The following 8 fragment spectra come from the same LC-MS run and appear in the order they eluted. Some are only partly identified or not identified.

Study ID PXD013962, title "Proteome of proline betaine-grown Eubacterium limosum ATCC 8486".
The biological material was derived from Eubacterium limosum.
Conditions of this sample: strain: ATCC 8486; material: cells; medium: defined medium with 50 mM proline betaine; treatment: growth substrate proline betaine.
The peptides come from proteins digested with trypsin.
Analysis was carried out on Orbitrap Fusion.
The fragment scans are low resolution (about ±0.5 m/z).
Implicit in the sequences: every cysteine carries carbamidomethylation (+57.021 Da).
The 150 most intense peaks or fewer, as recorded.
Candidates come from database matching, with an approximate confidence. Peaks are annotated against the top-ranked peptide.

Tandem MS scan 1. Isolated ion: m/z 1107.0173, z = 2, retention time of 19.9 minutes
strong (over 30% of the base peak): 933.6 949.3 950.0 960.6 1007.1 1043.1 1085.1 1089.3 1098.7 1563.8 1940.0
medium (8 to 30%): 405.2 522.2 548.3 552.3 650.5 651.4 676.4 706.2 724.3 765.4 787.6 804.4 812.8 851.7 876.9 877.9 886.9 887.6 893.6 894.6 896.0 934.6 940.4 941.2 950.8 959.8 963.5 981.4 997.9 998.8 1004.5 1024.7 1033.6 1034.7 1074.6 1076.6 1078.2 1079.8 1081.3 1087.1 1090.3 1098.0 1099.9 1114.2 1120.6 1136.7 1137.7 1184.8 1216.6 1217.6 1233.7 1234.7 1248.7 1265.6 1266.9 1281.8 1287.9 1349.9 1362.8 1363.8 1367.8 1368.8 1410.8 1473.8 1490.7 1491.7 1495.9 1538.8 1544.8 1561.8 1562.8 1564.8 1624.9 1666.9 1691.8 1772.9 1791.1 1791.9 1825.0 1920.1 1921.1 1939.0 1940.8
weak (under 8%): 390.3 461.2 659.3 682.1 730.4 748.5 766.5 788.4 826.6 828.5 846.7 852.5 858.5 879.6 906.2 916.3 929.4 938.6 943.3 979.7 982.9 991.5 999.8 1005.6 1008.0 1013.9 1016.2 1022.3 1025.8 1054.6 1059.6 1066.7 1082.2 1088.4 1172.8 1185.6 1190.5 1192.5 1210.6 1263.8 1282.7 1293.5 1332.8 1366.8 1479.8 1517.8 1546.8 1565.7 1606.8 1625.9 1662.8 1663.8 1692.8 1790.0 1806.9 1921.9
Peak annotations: 522.2 [y4+]; 650.5 [y5+]; 765.4 [y6+]; 766.5 [y6+ iso1]; 828.5 [b8-H2O+]; 893.6 [y7+]; 906.2 [y15++]; 929.4 [b9-H2O+]; 949.3 [y16++]; 960.6 [b17++]; 1007.1 [y17++]; 1059.6 [b10-NH3+]; 1076.6 [b10+]; 1098.0 [precursor-H2O++]; 1137.7 [y9+]; 1248.7 [y10-H2O+]; 1266.9 [y10+]; 1367.8 [y11+]; 1368.8 [y11+ iso1]; 1495.9 [y12+]; 1546.8 [b14-NH3+]; 1563.8 [b14+]; 1564.8 [b14+ iso1]; 1606.8 [y13-H2O+]; 1624.9 [y13+]; 1625.9 [y13+ iso1]; 1691.8 [b15+]; 1692.8 [b15+ iso1]; 1772.9 [b16-H2O+]; 1791.1 [b16+]; 1920.1 [b17+]; 1921.1 [b17+ iso1]
Top hit: TVDSGEEQTEN(+0.98)EKDKVEFK, 90%
Share of listed intensity explained: 27%; Organism: Eubacterium limosum

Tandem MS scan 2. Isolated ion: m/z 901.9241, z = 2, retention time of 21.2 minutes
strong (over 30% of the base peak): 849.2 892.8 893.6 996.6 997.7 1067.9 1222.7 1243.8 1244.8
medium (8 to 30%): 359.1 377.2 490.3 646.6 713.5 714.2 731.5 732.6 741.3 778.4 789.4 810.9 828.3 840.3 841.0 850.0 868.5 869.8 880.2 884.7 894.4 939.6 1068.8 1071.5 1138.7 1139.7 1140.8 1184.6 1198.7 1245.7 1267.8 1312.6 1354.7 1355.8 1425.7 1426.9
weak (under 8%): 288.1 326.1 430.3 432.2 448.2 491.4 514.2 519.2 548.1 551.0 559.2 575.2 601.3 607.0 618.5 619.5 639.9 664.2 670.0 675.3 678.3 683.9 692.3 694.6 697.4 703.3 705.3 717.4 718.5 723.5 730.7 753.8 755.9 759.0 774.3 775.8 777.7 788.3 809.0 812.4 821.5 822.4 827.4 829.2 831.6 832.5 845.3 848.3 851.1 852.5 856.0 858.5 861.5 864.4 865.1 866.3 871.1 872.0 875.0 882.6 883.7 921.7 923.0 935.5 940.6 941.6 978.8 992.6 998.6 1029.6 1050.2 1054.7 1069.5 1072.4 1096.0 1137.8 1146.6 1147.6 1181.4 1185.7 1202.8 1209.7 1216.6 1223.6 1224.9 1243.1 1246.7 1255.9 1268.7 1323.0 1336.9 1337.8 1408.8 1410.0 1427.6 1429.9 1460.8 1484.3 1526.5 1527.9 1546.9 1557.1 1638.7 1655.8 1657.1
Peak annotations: 377.2 [b3+ or y3+]; 430.3 [b4-H2O+]; 448.2 [b4+]; 490.3 [y4+]; 618.5 [y5+]; 717.4 [b7-H2O+]; 731.5 [y6+]; 732.6 [y6+ iso1]; 845.3 [b9-H2O+]; 868.5 [y7+]; 892.8 [precursor-H2O++]; 921.7 [y8-H2O+]; 939.6 [y8+]; 940.6 [y8+ iso1]; 996.6 [y9+]; 997.7 [y9+ iso1]; 1067.9 [y10+]; 1068.8 [y10+ iso1]; 1071.5 [b11+]; 1072.4 [b11+ iso1]; 1138.7 [y11+]; 1139.7 [y11+ iso1]; 1184.6 [b12+]; 1185.7 [b12+ iso1]; 1267.8 [y12+]; 1268.7 [y12+ iso1]; 1312.6 [b13+]; 1336.9 [y13-H2O+]; 1354.7 [y13+]; 1355.8 [y13+ iso1]; 1425.7 [b14+ or y14+]; 1638.7 [b16-NH3+]; 1655.8 [b16+]
Top hit: CSEASEAAGAHIQITEK via the M+1 peak, 99%
Share of listed intensity explained: 36%

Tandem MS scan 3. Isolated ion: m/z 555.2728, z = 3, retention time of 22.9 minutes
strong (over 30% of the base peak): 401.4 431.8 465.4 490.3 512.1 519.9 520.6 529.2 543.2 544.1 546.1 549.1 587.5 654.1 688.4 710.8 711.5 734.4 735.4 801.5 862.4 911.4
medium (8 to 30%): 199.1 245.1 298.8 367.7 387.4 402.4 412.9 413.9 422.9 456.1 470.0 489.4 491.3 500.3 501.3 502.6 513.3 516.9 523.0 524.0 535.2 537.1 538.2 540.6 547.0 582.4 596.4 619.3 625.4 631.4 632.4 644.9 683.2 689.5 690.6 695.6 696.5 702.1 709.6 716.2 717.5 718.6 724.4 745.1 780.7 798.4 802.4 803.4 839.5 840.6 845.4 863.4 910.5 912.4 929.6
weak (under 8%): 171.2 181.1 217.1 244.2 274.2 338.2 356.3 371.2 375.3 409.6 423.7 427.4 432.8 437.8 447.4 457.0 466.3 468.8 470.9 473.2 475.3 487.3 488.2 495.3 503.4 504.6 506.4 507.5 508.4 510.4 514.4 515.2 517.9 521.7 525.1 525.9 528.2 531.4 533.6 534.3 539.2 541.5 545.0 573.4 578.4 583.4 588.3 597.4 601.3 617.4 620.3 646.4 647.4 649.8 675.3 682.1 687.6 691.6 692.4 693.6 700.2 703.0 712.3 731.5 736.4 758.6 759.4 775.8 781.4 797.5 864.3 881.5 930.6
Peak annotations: 274.2 [y2+]; 367.7 [y6++]; 371.2 [b3+]; 375.3 [y3+]; 401.4 [b7++]; 431.8 [y7++]; 465.4 [b8++]; 490.3 [y4+]; 491.3 [y4+ iso1]; 500.3 [b4+]; 516.9 [y9++]; 523.0 [b9++]; 549.1 [precursor-H2O+++]; 582.4 [y10++]; 587.5 [b10++]; 601.3 [y5-H2O+]; 619.3 [y5+]; 620.3 [y5+ iso1]; 631.4 [b5+]; 632.4 [b5+ iso1]; 644.9 [b11++]; 688.4 [b6+]; 689.5 [b6+ iso1]; 695.6 [b12++]; 711.5 [y12++]; 734.4 [y6+]; 735.4 [y6+ iso1]; 745.1 [b13++]; 801.5 [b7+]; 802.4 [b7+ iso1]; 862.4 [y7+]; 863.4 [y7+ iso1]; 929.6 [b8+]; 930.6 [b8+ iso1]
Top hit: KLEEMGIQDEDTVR via the M+1 peak, 99%
Share of listed intensity explained: 40%

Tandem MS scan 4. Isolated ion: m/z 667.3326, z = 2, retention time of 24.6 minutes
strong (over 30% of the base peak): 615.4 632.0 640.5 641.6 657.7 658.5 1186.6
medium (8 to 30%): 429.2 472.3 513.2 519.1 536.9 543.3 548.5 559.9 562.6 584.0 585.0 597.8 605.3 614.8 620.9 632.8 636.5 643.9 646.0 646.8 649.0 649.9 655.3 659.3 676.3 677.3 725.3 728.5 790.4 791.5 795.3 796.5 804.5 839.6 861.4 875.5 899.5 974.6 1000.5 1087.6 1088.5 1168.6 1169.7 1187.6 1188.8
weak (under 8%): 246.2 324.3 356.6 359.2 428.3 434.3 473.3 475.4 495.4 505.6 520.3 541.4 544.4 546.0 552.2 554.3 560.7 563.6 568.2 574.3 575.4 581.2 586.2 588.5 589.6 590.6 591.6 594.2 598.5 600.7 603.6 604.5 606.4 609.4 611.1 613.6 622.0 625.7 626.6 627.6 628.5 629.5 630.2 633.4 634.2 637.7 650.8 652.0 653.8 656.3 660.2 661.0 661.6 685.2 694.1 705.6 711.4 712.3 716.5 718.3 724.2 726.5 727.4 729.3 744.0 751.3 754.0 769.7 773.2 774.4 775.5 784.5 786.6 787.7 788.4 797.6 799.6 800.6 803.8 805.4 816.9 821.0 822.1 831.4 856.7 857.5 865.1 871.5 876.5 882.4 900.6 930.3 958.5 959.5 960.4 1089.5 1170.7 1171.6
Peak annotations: 246.2 [y2+]; 359.2 [b3+]; 434.3 [y4+]; 472.3 [b4+]; 473.3 [b4+ iso1]; 543.3 [b5+]; 544.4 [b5+ iso1]; 548.5 [y5+]; 605.3 [y6+]; 606.4 [y6+ iso1]; 640.5 [b6-NH3+]; 657.7 [precursor-H2O++]; 676.3 [y7+]; 711.4 [b7-NH3+]; 728.5 [b7+]; 729.3 [b7+ iso1]; 790.4 [y8+]; 791.5 [y8+ iso1]; 861.4 [y9+]; 882.4 [b9-NH3+]; 899.5 [b9+]; 900.6 [b9+ iso1]; 974.6 [y10+]; 1000.5 [b10+]; 1087.6 [b11+]; 1088.5 [y11-NH3+]; 1089.5 [y11-NH3+ iso1]; 1168.6 [b12-H2O+]; 1169.7 [b12-NH3+]; 1170.7 [b12-NH3+ iso1]; 1186.6 [b12+]; 1187.6 [b12+ iso1]
Top hit: QVMLANAGNTSVQ via the M+1 peak, 98%
Share of listed intensity explained: 28%; Organism: Eubacterium limosum

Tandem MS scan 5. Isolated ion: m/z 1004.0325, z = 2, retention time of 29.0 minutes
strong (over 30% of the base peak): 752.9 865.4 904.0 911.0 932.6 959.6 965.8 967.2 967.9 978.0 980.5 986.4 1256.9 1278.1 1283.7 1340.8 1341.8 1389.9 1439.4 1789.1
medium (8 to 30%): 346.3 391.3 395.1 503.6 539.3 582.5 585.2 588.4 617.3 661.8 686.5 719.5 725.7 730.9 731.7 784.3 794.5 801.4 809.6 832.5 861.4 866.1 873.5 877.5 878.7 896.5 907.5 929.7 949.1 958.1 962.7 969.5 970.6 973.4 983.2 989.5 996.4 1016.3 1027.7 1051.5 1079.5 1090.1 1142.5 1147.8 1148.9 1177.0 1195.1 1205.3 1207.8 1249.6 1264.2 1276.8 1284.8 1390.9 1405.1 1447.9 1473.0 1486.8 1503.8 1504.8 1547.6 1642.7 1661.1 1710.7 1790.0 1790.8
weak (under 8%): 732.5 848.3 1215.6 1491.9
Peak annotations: 346.3 [y3+]; 503.6 [b4+]; 752.9 [y14++]; 832.5 [a7+]; 865.4 [y16++]; 929.7 [y9+]; 1276.8 [b11+]; 1283.7 [y12+]; 1284.8 [y12+ iso1]; 1340.8 [y13+]; 1341.8 [y13+ iso1]; 1389.9 [b12+]; 1390.9 [b12+ iso1]; 1503.8 [y14+]; 1661.1 [b15+]; 1789.1 [b16+]; 1790.0 [b16+ iso1]
Top hit: IYLLYGHCGQALTGIQAK via the M+1 peak, 99%
Share of listed intensity explained: 25%

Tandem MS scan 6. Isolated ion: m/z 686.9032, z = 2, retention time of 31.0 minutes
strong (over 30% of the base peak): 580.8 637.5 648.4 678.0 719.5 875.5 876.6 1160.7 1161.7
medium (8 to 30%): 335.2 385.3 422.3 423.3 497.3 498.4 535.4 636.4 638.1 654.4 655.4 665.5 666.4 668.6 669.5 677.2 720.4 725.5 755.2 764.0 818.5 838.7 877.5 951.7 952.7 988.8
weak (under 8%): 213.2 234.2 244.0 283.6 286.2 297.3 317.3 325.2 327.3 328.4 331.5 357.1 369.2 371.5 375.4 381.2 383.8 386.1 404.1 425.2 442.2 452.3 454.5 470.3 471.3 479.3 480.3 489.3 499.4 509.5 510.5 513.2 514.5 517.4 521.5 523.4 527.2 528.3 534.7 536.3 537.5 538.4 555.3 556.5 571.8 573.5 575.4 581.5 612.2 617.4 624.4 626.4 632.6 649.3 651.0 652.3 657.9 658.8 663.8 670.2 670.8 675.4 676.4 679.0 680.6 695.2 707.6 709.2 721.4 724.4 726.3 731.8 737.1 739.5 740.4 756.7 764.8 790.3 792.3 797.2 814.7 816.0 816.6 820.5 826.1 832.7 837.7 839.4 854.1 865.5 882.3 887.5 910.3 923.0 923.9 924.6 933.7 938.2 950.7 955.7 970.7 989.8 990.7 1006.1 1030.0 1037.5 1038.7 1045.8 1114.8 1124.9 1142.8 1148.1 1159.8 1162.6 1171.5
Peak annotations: 213.2 [b2+]; 234.2 [y2+]; 328.4 [b3+]; 335.2 [y3+]; 385.3 [b4+]; 386.1 [b4+ iso1]; 422.3 [y4+]; 470.3 [a5+]; 480.3 [b5-H2O+]; 498.4 [b5+]; 499.4 [b5+ iso1]; 535.4 [y5+]; 536.3 [y5+ iso1]; 555.3 [b6+]; 580.8 [y12++]; 636.4 [b7-H2O+]; 637.5 [y13++ or b7-NH3+]; 648.4 [y6+]; 649.3 [y6+ iso1]; 654.4 [b7+]; 678.0 [precursor-H2O++]; 707.6 [b8-H2O+]; 719.5 [y7+]; 720.4 [y7+ iso1]; 725.5 [b8+]; 818.5 [y8+]; 838.7 [b9+]; 875.5 [y9+]; 876.6 [y9+ iso1]; 933.7 [b10-H2O+]; 951.7 [b10+]; 952.7 [b10+ iso1]; 970.7 [y10-H2O+]; 988.8 [y10+]; 989.8 [y10+ iso1]; 1142.8 [y12-H2O+]; 1160.7 [y12+]; 1161.7 [y12+ iso1]
Top hit: VLN(+0.98)GLGVAIISTSK, 99%
Share of listed intensity explained: 62%; Organism: Eubacterium limosum

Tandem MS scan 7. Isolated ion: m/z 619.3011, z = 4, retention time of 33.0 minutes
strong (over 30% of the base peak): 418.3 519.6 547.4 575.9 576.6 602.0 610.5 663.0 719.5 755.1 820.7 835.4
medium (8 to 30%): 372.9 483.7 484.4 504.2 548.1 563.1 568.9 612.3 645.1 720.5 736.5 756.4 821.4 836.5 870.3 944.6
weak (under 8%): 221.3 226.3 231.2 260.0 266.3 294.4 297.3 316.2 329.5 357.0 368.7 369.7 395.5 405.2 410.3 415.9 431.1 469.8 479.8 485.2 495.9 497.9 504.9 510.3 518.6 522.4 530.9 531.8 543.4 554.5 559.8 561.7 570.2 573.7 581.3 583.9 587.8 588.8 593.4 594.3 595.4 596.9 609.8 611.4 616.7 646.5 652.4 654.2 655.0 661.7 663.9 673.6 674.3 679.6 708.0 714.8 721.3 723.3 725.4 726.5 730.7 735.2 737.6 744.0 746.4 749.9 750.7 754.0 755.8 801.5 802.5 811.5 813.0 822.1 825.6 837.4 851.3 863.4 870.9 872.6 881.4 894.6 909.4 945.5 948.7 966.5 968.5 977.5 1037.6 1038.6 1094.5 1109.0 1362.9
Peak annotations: 418.3 [b7++]; 483.7 [b8++]; 519.6 [b9++]; 522.4 [y4+]; 547.4 [y14+++]; 568.9 [y9++]; 575.9 [b10++]; 610.5 [b11-H2O++ or y10-H2O++]; 663.0 [y11++]; 719.5 [y12++]; 736.5 [b6+]; 737.6 [b6+ iso1]; 755.1 [y13++]; 756.4 [y6+]; 820.7 [y14++]; 835.4 [b7+]; 836.5 [b7+ iso1]; 870.3 [y15++]; 966.5 [b8+]
Top hit: IHIDPCVMALSTENHSFLN(+0.98)FK, 90%
Share of listed intensity explained: 60%; Organism: Eubacterium limosum

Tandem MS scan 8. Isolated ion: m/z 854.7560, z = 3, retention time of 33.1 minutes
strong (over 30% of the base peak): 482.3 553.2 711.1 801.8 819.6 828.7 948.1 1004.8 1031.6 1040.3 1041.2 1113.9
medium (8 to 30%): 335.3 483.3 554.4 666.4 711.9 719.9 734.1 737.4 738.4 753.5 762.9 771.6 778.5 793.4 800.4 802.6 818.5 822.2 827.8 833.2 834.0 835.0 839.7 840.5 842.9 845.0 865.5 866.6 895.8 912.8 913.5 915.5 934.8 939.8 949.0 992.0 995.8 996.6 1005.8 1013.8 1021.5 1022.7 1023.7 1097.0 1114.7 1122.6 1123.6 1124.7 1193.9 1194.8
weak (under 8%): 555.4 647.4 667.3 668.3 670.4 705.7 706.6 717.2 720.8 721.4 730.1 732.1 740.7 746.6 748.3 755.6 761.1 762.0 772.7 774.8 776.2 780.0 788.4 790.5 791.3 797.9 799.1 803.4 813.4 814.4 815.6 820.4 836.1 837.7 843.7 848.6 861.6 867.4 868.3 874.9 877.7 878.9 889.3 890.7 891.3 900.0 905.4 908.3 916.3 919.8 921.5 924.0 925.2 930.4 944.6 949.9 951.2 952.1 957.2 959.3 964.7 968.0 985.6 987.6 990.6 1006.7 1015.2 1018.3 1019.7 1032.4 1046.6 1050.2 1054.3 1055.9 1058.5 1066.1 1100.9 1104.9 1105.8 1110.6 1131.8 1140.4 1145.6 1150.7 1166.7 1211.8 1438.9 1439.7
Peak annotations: 335.3 [y2+]; 482.3 [y3+]; 483.3 [y3+ iso1]; 553.2 [y4+]; 554.4 [y4+ iso1]; 666.4 [y5+]; 667.3 [y5+ iso1]; 737.4 [y6+]; 738.4 [y6+ iso1]; 778.5 [y21+++]; 865.5 [y7+]; 866.6 [y7+ iso1]; 1004.8 [b19++]; 1021.5 [y9+]; 1022.7 [y9+ iso1]; 1031.6 [b20-H2O++]; 1040.3 [b20++]; 1110.6 [b10+]; 1113.9 [b21++]; 1122.6 [y10+]; 1123.6 [y10+ iso1]; 1166.7 [y21++]; 1439.7 [b13+]
Top hit: NDPFLEHTGVQ(+0.98)TVTGVQALAFCR via the M+1 peak, 50%; else N(+0.98)DPFLEHTGVQTVTGVQALAFCR via the M+1 peak, 25%; else NDPFLEHTGVQTVTGVQ(+0.98)ALAFCR via the M+1 peak, 10%; else NDPFLEHTGVQTVTGVQALAFCR via the M+2 peak, 5%
Organism: Eubacterium limosum